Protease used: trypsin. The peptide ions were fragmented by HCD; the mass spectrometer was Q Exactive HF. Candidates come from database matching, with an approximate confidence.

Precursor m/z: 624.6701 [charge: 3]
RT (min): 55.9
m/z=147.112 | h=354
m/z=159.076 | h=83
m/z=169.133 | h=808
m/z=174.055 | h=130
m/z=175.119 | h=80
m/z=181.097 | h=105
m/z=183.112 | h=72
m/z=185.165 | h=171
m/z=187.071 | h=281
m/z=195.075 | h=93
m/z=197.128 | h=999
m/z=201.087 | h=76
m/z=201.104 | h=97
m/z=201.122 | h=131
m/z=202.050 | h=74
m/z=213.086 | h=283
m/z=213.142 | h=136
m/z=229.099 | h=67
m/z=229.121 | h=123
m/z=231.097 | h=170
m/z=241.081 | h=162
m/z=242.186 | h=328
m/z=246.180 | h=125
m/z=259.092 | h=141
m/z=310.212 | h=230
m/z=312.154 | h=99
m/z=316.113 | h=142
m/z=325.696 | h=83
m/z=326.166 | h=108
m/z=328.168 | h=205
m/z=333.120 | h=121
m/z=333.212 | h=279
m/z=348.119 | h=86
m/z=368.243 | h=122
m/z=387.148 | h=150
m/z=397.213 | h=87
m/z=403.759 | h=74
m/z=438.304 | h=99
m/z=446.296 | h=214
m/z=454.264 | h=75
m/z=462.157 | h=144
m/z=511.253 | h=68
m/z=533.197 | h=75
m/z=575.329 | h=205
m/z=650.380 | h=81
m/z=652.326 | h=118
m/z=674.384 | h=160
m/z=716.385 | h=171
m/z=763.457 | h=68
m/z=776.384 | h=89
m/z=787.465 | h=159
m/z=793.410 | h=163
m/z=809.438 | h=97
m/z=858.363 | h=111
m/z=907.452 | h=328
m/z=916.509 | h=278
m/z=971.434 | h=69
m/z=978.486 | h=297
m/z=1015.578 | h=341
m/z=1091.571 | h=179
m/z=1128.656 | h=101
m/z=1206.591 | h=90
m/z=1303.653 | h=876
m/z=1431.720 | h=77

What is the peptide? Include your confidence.
MPVIKPDIANW(+31.99)ELSVK (0.90)

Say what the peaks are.
y1 147.112, a2 201.104, b2 229.099, y2 246.180, int. PVI 310.212, b3 328.168, y3 333.212, y6²⁺ 397.213, int. PVIK 438.304, y4 446.296, int. IKPD 454.264, int. NW(+31.99)E 462.157, int. PDIAN 511.253, int. ANW(+31.99)E 533.197, y5 575.329, y11²⁺ 652.326, y12²⁺ 716.385, y6-NH3 776.384, y6 793.410, y7 907.452, y8 978.486, y9 1091.571, y10 1206.591, y11 1303.653, y12 1431.720

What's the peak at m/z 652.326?
The signal at m/z 652.326 corresponds to y11²⁺, namely the last 11 residues (PDIANWELSVK), charge 2+.

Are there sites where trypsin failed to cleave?
None.